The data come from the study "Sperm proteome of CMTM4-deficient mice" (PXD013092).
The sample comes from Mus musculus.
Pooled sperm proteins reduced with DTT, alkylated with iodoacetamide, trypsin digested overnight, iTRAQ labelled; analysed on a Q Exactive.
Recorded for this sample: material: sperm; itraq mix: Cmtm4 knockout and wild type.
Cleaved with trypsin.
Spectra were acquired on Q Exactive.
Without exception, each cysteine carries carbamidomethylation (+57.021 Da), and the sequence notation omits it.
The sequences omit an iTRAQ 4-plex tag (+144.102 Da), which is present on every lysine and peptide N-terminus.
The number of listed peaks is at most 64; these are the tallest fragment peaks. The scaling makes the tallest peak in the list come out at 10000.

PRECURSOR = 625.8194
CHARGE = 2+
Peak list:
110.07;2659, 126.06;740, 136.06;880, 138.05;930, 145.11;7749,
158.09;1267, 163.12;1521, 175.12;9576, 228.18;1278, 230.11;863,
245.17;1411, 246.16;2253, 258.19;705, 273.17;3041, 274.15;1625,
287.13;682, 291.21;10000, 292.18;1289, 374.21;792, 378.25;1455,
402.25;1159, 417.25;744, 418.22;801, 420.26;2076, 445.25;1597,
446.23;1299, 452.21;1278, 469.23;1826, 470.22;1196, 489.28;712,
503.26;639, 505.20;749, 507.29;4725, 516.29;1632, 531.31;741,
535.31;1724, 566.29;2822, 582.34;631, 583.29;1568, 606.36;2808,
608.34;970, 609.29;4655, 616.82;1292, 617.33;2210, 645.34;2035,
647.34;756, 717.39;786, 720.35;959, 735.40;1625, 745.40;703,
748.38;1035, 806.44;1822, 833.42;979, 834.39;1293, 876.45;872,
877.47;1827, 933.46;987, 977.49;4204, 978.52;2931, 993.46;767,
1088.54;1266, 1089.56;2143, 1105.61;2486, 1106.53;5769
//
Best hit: ETQTTEIER
Confidence: 99%
Other possibilities: none in contention
Precursor error: -2.4 ppm; Explained intensity: 27%; Bonds covered: 6 of 8; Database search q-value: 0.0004; Measured neutral mass: 1249.624 Da; Order not fixed by the main ion series: T5-E6, I7-E8
Marked peaks:
| m/z | ion |
|---|---|
| 145.11 | tag ion |
| 158.09 | y1-NH3 |
| 175.12 | y1 |
| 246.16 | a1 |
| 274.15 | b1 |
| 287.13 | y2-NH3 |
| 417.25 | y3 |
| 503.26 | b3 |
| 616.82 | precursor-H2O 2+ |
| 647.34 | y5 |
| 748.38 | y6 |
| 834.39 | b6 |
| 876.45 | y7 |
| 977.49 | y8 |